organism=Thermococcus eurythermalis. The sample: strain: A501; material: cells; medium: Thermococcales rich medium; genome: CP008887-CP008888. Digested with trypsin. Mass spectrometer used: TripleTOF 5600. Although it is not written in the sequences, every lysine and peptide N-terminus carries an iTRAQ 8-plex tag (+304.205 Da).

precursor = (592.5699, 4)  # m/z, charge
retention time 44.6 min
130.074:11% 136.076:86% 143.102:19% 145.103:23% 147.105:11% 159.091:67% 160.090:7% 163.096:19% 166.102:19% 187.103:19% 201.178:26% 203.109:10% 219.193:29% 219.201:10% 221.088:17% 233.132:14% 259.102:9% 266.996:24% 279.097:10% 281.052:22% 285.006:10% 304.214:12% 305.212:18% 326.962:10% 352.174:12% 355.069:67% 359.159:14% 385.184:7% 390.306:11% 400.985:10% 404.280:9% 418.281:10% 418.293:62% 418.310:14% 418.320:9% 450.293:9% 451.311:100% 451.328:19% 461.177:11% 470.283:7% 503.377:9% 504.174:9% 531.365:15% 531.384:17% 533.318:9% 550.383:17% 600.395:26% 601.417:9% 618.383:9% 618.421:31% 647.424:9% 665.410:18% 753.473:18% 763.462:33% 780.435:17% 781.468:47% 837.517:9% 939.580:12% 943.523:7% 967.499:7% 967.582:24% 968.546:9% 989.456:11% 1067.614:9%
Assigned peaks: imm(Y) at 136.076; imm(W) at 159.091; int YD at 279.097; intact tag at 305.212; a1+ at 390.306; b1+ at 418.293; y1+ at 451.311; a2+ at 503.377; b2+ at 531.384; y2+ at 550.383; b3-H2O+ at 600.395; b3+ at 618.421; y3+ at 665.410; a4+ at 753.473; b4-H2O+ at 763.462; y4+ at 780.435; b4+ at 781.468
Peptide matches:
1) LISYWVTEQYDDVK [0.99]
Elemental formula: C96[13C]14H167N23[15N]2O32; Theoretical neutral mass: 2366.2619 Da; Precursor error: -4.8 ppm; Intensity explained: 47%; Bond coverage: 8 of 13; Protein's organism: Thermococcus eurythermalis; Residues whose order the peaks leave open: W5-Y10